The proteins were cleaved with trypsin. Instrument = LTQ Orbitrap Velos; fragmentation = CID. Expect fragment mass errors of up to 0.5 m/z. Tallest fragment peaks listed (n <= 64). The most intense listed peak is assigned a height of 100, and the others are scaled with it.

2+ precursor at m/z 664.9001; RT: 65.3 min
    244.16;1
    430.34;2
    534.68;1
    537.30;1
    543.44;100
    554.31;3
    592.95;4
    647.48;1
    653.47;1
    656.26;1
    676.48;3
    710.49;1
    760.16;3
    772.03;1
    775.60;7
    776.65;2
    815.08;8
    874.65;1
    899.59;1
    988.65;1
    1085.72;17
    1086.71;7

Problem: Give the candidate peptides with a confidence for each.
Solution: SGVPNVVFVGLLK
Match probability: 99%

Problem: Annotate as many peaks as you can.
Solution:
b3: 244.16
y4: 430.34
b6-NH3: 537.30
y10^2: 543.44
b6: 554.31
y11^2: 592.95
b7: 653.47
y6: 676.48
y7: 775.60
y7 M+1: 776.65
b9: 899.59
y10: 1085.72
y10 M+1: 1086.71

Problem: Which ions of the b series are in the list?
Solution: b3, b6, b7 and b9.